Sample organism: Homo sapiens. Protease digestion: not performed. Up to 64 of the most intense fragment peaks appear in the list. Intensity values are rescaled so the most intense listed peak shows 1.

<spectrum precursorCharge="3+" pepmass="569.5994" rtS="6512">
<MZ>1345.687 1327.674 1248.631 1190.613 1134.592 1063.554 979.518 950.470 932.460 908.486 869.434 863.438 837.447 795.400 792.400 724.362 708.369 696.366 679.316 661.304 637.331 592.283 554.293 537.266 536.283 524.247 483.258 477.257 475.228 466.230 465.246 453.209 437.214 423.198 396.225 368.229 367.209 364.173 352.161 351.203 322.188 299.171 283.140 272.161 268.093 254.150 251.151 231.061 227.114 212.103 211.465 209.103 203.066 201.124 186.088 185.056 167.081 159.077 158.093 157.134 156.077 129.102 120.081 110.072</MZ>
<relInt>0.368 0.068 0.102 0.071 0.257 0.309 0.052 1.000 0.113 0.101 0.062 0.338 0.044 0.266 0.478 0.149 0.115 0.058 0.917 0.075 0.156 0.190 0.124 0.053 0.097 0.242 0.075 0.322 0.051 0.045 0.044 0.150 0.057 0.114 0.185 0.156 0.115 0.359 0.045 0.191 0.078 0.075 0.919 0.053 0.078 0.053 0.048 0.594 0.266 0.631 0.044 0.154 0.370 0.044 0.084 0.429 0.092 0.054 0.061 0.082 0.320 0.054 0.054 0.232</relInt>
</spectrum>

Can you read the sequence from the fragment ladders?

Since the precursor at m/z 569.5994 has charge 3+, its neutral mass is 1705.776 Da.

y-ion series, C-terminus onward, starting at 19.018 (water plus a proton):
y1 156.077: +137.059 = H
y2 227.114: +71.037 = A
y3 364.173: +137.059 = H
y4 477.257: +113.084 = L/I
y5 592.283: +115.026 = D
y6 679.316: +87.033 = S
y7 792.400: +113.084 = L/I
y8 863.438: +71.038 = A
y9 950.470: +87.032 = S
y10 1063.554: +113.084 = L/I
y11 1134.592: +71.038 = A
y12 1248.631: +114.039 = N
y13 1345.687: +97.056 = P
Intact peptide (MH+) less the final y ion: 361.10 = a gap, left open

The steps fix [361.10 Da]PNALSALSDLHAH, where a mass stands for residues that they leave open. Read L as L or I.

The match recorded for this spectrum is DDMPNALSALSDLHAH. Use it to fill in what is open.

Gap 361.10 -> DDM (361.094)
Peptide mass: 1705.773 Da (calculated).

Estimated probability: 99%
Fragment assignments: 110.072 is imm(H), 156.077 is y1, 158.093 is int NA-CO, 159.077 is int SA, 186.088 is int NA, 201.124 is int LS, 203.066 is a2, 209.103 is y2-H2O, 212.103 is int PN, 227.114 is y2, 231.061 is b2, 251.151 is int LH, 254.150 is int ALS-H2O, 272.161 is int ALS, 283.140 is int PNA, 299.171 is int NAL, 322.188 is int LHA, 364.173 is y3, 396.225 is int PNAL, 437.214 is int DLHA, 453.209 is int SDLH, 477.257 is y4, 483.258 is int PNALS, 554.293 is int PNALSA, 592.283 is y5, 661.304 is y6-H2O, 679.316 is y6, 792.400 is y7, 863.438 is y8, 932.460 is y9-H2O, 950.470 is y9, 1063.554 is y10, 1134.592 is y11, 1248.631 is y12, 1327.674 is y13-H2O, 1345.687 is y13